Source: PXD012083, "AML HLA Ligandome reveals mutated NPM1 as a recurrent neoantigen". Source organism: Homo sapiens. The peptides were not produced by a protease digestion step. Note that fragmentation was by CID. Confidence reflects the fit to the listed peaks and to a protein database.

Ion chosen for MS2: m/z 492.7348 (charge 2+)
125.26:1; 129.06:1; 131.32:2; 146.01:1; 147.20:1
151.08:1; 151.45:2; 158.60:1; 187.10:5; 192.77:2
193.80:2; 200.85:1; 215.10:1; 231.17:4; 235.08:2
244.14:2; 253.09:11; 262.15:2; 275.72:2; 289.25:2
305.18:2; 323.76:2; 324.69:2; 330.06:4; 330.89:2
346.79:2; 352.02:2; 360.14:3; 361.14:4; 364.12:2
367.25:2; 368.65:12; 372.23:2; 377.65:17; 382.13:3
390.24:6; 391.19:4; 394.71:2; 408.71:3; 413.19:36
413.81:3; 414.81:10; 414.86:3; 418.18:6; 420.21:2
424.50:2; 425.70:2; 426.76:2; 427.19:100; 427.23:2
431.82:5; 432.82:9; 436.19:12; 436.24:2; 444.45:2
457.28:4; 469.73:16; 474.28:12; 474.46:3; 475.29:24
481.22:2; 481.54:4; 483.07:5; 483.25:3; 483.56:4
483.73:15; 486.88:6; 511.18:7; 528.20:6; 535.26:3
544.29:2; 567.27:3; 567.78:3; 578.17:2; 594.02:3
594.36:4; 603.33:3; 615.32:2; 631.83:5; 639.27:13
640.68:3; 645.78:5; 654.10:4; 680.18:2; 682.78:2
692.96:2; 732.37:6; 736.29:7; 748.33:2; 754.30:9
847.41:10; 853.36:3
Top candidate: HDEEKDVI
Confidence in the match: 0.99
Molecular formula: C41H65N11O17
Intensity explained: 44%
Bonds covered: 7 of 7
From protein: NADPH oxidase 2 (CYBB, P04839)
Protein's organism: Homo sapiens
Measured neutral mass: 983.455 Da
Stretches of unproven order: none
Peak assignments:
DV internal: 215.10
y2+: 231.17
b2-H2O+: 235.08
b2+: 253.09
b3-H2O+: 364.12
b6-H2O++: 368.65
b6++: 377.65
b3+: 382.13
b7-H2O++: 418.18
b7++: 427.19
prec-H2O++: 483.73
b4+: 511.18
y5+: 603.33
b5+: 639.27
y6+: 732.37
b6-H2O+: 736.29
b6+: 754.30
y7+: 847.41
b7+: 853.36